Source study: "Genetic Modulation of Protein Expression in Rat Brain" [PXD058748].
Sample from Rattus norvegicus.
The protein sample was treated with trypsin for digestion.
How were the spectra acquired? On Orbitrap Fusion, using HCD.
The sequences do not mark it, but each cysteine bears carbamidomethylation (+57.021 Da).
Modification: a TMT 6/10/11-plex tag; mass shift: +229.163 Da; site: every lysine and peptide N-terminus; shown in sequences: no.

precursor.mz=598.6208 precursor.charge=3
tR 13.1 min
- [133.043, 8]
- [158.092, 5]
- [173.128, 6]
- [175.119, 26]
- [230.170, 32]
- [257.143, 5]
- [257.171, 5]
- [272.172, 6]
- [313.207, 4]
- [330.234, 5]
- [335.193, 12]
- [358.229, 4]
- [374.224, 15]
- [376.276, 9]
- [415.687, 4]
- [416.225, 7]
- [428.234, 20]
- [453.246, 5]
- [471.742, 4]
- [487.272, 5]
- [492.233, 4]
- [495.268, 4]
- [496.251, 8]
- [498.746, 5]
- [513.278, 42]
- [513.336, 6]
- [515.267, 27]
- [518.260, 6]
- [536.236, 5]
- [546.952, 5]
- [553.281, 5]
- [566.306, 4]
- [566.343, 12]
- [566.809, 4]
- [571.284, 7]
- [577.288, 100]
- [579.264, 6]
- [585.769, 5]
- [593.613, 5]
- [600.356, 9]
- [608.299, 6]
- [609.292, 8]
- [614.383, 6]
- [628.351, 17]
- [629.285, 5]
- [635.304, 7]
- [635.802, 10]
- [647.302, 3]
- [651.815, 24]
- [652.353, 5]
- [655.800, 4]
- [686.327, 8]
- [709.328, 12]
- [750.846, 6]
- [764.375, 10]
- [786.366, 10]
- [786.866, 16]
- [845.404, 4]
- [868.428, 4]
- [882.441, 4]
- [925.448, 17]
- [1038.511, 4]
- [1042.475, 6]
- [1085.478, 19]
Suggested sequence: M(ox)DSICGSERPGPSR - confident
Modified residues: oxidation on M1
Bond coverage: 8 of 13
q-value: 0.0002
From protein: 17S U2 SnRNP complex component HTATSF1 (Htatsf1, A6KSQ2)
Taxon: Rattus norvegicus
Fragment matches:
- [133.043, 8] "C(cam) immonium"
- [158.092, 5] "y1-17"
- [173.128, 6] "n/a"
- [175.119, 26] "y1"
- [230.170, 32] "cleaved tag"
- [257.143, 5] "y5^2+"
- [257.171, 5] "n/a"
- [272.172, 6] "n/a"
- [313.207, 4] "n/a"
- [330.234, 5] "n/a"
- [335.193, 12] "y6^2+"
- [358.229, 4] "n/a"
- [374.224, 15] "n/a"
- [376.276, 9] "n/a"
- [415.687, 4] "n/a"
- [416.225, 7] "y4"
- [428.234, 20] "b2-64"
- [453.246, 5] "n/a"
- [471.742, 4] "y9^2+"
- [487.272, 5] "n/a"
- [492.233, 4] "b2"
- [495.268, 4] "y5-18"
- [496.251, 8] "y5-17"
- [498.746, 5] "n/a"
- [513.278, 42] "y5"
- [513.336, 6] "n/a"
- [515.267, 27] "b3-64"
- [518.260, 6] "n/a"
- [536.236, 5] "n/a"
- [546.952, 5] "n/a"
- [553.281, 5] "n/a"
- [566.306, 4] "n/a"
- [566.343, 12] "n/a"
- [566.809, 4] "n/a"
- [571.284, 7] "n/a"
- [577.288, 100] "prec-64^3+"
- [579.264, 6] "b3"
- [585.769, 5] "n/a"
- [593.613, 5] "n/a"
- [600.356, 9] "n/a"
- [608.299, 6] "y11^2+"
- [609.292, 8] "n/a"
- [614.383, 6] "n/a"
- [628.351, 17] "b4-64"
- [629.285, 5] "n/a"
- [635.304, 7] "n/a"
- [635.802, 10] "n/a"
- [647.302, 3] "n/a"
- [651.815, 24] "y12^2+"
- [652.353, 5] "y6-17"
- [655.800, 4] "n/a"
- [686.327, 8] "n/a"
- [709.328, 12] "y13^2+"
- [750.846, 6] "n/a"
- [764.375, 10] "n/a"
- [786.366, 10] "n/a"
- [786.866, 16] "n/a"
- [845.404, 4] "b6-64"
- [868.428, 4] "y8-17"
- [882.441, 4] "n/a"
- [925.448, 17] "y9-17"
- [1038.511, 4] "n/a"
- [1042.475, 6] "n/a"
- [1085.478, 19] "y10-17"